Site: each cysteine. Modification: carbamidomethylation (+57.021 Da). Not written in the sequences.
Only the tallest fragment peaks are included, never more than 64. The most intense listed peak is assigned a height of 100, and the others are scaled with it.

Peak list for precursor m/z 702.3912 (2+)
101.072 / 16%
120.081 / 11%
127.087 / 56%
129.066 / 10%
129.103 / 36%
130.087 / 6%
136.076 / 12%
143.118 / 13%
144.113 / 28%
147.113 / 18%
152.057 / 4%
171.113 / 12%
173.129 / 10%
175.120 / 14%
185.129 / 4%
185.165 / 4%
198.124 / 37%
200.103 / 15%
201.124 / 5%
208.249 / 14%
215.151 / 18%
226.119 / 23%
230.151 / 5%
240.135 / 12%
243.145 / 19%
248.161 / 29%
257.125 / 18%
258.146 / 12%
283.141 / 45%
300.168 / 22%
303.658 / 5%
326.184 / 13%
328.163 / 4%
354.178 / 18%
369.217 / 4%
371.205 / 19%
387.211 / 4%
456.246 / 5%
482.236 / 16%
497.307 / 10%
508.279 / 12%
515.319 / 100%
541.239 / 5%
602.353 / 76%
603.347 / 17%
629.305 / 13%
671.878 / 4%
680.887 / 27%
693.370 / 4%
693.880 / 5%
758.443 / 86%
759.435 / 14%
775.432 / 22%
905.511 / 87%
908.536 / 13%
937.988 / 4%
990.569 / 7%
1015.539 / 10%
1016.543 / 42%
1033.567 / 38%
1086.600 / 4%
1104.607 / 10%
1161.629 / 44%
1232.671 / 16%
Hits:
- K[Carbamyl]AGAQFGVSPGLTK (prob. 0.90)
Mods: carbamylation on K1
Formula: C62H102N18O19
Precursor error: +7.8 ppm
Intensity explained: 74%
Measured neutral mass: 1402.768 Da
Residues whose order the peaks leave open: G7-V8, P10-L12
Annotated peaks:
ion	m/z
Imm-Q	101.072
Imm-F	120.081
int AG	129.066
y1-H2O	129.103
y1-NH3	130.087
int GL-CO	143.118
a1	144.113
y1	147.113
int GL	171.113
int AQ	200.103
a2	215.151
b2-NH3	226.119
y2-H2O	230.151
b2	243.145
y2	248.161
int GAQ	257.125
b3-NH3	283.141
b3	300.168
int AGAQ	328.163
b4-NH3	354.178
int PGLT	369.217
b4	371.205
b5-NH3	482.236
y5-H2O	497.307
y10-H2O++	508.279
y5	515.319
y6	602.353
b6-NH3	629.305
p-NH3++	693.880
y8	758.443
y9	905.511
y10-NH3	1016.543
y10	1033.567
y11-H2O	1086.600
y11	1104.607
y12	1161.629
y13	1232.671

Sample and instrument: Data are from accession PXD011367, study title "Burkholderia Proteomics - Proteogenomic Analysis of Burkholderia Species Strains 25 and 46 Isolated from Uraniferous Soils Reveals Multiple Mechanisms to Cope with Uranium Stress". The biological source of the sample is Burkholderia sp. H5.7(2011). Experimental condition: strain: SRS-46; genome: SAMN08567954; material: cells; treatment: uranyl nitrate; dose: 1000 µM uranium; time: 1 day; medium: 4 M medium with 0.04% yeast extract. The protease used was trypsin. Instrument | Q Exactive.